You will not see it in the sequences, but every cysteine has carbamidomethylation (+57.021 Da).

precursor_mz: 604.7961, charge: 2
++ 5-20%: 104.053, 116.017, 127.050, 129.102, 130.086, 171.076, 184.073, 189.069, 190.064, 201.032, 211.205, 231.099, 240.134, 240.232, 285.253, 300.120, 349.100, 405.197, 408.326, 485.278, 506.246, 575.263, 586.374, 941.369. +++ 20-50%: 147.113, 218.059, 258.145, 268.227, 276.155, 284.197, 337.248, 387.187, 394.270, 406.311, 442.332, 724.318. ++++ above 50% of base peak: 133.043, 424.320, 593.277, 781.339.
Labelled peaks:
133.043	immonium C(cam)
781.339	y7
593.277	y5
268.227	b1
276.155	y2
258.145	y2-H2O
218.059	CG internal
387.187	y3-H2O
147.113	y1
724.318	y6
129.102	y1-H2O
130.086	y1-NH3
506.246	y4
240.232	a1
349.100	CGM internal
104.053	immonium M
941.369	y8
405.197	y3
190.064	CG-CO internal
231.099	TE internal
575.263	y5-H2O
485.278	b3
189.069	GM internal
Match: [Myristoyl]-GCGMSTEEK, probable
Mods: myristoylation on the N-terminus
Elemental formula: C51H89N11O18S2
Precursor mass error: -4.3 ppm
Bond coverage: 8 of 8
From protein: Guanine nucleotide-binding protein alpha-1 subunit (gna-1, Q05425)
Protein positions: 2-10
Taxon: Neurospora crassa

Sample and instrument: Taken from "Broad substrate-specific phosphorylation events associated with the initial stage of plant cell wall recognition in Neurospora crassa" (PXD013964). The analysed material came from Neurospora crassa. Conditions of this sample: strain: FGSC 2489; genotype: wild type; medium: Vogel's salts, pre-grown on 2% sucrose; treatment: glucomannodextrins; dose: 2 mM; time: 2 minute. Digest: trypsin. Mass spectrometer used: Q Exactive.